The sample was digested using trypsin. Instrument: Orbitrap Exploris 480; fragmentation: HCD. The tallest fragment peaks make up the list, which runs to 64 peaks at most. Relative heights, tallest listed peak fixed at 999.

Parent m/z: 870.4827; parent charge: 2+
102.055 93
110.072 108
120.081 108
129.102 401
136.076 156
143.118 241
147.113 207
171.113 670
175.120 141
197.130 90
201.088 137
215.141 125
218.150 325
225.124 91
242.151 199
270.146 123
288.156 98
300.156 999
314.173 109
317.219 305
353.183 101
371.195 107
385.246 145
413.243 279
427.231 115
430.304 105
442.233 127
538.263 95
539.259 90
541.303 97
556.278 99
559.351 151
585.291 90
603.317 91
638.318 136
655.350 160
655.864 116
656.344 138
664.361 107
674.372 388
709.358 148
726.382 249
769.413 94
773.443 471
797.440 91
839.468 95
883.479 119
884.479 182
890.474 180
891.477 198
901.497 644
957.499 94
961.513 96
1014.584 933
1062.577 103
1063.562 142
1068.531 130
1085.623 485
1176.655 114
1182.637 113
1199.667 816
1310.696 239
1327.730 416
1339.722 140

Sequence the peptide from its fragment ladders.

Precursor (2+) at m/z 870.4827: neutral mass 1738.951 Da.

In the y series, reading runs from the C-terminus and begins at water plus a proton (19.018):
y1 147.113: +128.095 = K
y2 218.150: +71.037 = A
y3 317.219: +99.069 = V
y4 430.304: +113.085 = L/I
y5 559.351: +129.047 = E
y6 674.372: +115.021 = D
y7 773.443: +99.071 = V
y8 901.497: +128.054 = Q
y9 1014.584: +113.087 = L/I
y10 1085.623: +71.039 = A
y11 1199.667: +114.044 = N
y12 1327.730: +128.063 = Q
From the last y ion to the whole peptide (MH+): 412.23 = an unread stretch

b series (read from the N-terminus; start 1.007, a proton):
b2 171.113: +170.106 = possibly A + V, or G + L/I (order not shown)
b3 300.156: +129.043 = E
b4 413.243: +113.087 = L/I
b5 541.303: +128.060 = Q
b6 655.350: +114.047 = N
b7 726.382: +71.032 = A
b8 839.468: +113.086 = L/I

Reading, N- to C-terminus: <170.106>ELQNALQVDELVAK (unresolved stretches are given as masses). I and L are not distinguished.

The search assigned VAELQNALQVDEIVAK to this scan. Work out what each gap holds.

- VA: calculated 170.106, observed 170.106
Total: 1738.947 Da calculated, 1738.951 Da from the precursor.

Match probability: 0.99
Labelled peaks: 102.055 [immonium E] | 129.102 [y1-H2O] | 143.118 [a2] | 147.113 [y1] | 171.113 [b2] | 201.088 [internal-AE] | 218.150 [y2] | 242.151 [internal-LQ] | 300.156 [b3] | 314.173 [internal-AEL] | 317.219 [y3] | 353.183 [internal-ELQ-H2O] | 371.195 [internal-ELQ] | 385.246 [a4] | 413.243 [b4] | 427.231 [internal-LQNA] | 430.304 [y4] | 442.233 [internal-AELQ] | 541.303 [b5] | 559.351 [y5] | 638.318 [b6-NH3] | 655.350 [b6] | 664.361 [y12^2] | 674.372 [y6] | 709.358 [b7-NH3] | 726.382 [b7] | 773.443 [y7] | 839.468 [b8] | 883.479 [y8-H2O] | 884.479 [y8-NH3] | 901.497 [y8] | 1014.584 [y9] | 1085.623 [y10] | 1182.637 [y11-NH3] | 1199.667 [y11] | 1310.696 [y12-NH3] | 1327.730 [y12]